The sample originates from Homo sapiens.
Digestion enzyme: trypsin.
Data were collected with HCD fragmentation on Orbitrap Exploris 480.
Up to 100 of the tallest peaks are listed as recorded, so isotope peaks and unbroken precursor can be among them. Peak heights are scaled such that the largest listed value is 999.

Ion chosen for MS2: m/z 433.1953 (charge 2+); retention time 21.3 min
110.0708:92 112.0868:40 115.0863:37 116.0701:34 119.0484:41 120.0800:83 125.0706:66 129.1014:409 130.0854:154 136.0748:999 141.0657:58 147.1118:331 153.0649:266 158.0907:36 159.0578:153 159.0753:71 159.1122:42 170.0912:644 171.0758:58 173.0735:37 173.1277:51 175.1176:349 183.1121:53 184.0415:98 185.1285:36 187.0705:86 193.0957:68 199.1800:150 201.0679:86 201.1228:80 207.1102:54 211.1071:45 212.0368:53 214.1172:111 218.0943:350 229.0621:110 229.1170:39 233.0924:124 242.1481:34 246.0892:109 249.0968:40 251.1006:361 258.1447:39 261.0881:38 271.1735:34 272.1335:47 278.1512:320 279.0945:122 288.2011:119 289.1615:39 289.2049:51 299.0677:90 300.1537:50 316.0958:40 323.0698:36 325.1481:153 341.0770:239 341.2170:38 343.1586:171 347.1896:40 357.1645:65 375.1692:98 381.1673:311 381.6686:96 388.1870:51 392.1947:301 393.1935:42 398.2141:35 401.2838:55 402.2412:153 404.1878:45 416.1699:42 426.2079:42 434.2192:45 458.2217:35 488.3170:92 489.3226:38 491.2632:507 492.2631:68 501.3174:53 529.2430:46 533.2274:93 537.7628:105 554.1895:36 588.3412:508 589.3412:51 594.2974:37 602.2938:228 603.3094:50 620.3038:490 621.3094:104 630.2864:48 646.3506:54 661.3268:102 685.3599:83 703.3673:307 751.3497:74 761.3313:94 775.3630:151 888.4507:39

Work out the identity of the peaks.
147.1118 -> y1 +K | 278.1512 -> y2 +M | 392.1947 -> y3 +N | 491.2632 -> y4 +V | 620.3038 -> y5 +E | 751.3497 -> y6 +M | 246.0892 -> b2 +NM | 129.1014 -> y1-18 | 130.0854 -> y1-17 | 375.1692 -> y3-17 | 602.2938 -> y5-18 | 229.0621 -> b2-17 | 218.0943 -> a2 | 325.1481 -> int EVN-18 | 343.1586 -> int EVN | 492.2631 -> y4 iso1 | 621.3094 -> y5 iso1

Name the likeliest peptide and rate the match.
{"NMEVNMK": "99%"}

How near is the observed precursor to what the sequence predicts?
Referenced to the computed m/z of 433.1990, the error is -8.4 ppm.

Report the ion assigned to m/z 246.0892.
It is b2 at m/z 246.0892: the first 2 residues (NM), charge 1+.

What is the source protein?
ATP-dependent RNA helicase DHX29 (DHX29, Q7Z478), residues 224 to 230.

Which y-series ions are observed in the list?
y1, y2, y3, y4, y5 and y6.